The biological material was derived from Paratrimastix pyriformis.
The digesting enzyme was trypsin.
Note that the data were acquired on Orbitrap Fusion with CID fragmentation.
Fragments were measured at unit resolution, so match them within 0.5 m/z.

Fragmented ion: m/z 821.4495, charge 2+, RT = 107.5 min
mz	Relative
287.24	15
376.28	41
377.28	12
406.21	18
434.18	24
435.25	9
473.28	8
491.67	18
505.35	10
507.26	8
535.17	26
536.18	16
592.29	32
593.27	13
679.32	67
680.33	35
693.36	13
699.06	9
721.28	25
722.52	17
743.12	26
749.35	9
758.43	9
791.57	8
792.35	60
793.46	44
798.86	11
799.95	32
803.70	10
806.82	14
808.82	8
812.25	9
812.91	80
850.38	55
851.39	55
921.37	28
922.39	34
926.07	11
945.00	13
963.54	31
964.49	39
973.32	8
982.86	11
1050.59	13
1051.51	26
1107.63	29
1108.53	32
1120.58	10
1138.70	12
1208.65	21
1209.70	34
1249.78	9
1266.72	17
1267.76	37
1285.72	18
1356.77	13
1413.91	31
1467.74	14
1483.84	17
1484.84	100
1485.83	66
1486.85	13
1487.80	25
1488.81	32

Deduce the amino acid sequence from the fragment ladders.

In neutral form, the 2+ precursor at m/z 821.4495 has a mass of 1640.884 Da.

y series from the C-terminal end, starting value H2O + H+ (19.018):
y1 376.28: +357.26 = K(+229.16)
y2 505.35: +129.07 = E
y3 592.29: +86.94 = S
y4 679.32: +87.03 = S
y5 792.35: +113.03 = L/I
y6 921.37: +129.02 = E
y7 1107.63: +186.26 = W
y8 1208.65: +101.02 = T
MH+ - last y ion: 433.24 = a gap consistent with F + G, or G + M(+15.99), after taking off the terminal +229.16

Starting from a proton (1.007), the b series reads from the N-terminus:
b1 287.24: +286.23 = G with the terminal +229.16
b2 434.18: +146.94 = F
b3 535.17: +100.99 = T
b4 721.28: +186.11 = W
b5 850.38: +129.10 = E
b6 963.54: +113.16 = L/I
b7 1050.59: +87.05 = S
b9 1266.72: +216.13 = a gap consistent with D + T, or E + S
(MH+ - H2O) less the final b ion: 357.16 = K(+229.16)

Sequence matched: (tmt)-GFTWELSSEK(tmt) (theoretical mass 1640.882 Da). The steps do not tell L from I, so the letters chosen there are not shown by the ladders.

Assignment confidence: 0.99
Peaks accounted for:
b1	287.24
y1	376.28
y1 13C	377.28
a2	406.21
b2	434.18
b2 13C	435.25
y2	505.35
a3	507.26
b3	535.17
y3	592.29
y3 13C	593.27
y4	679.32
y4 13C	680.33
a4	693.36
b4	721.28
y5	792.35
parent-H2O(2+)	812.25
b5	850.38
y6	921.37
b6	963.54
b7	1050.59
y7	1107.63
y8	1208.65
b9	1266.72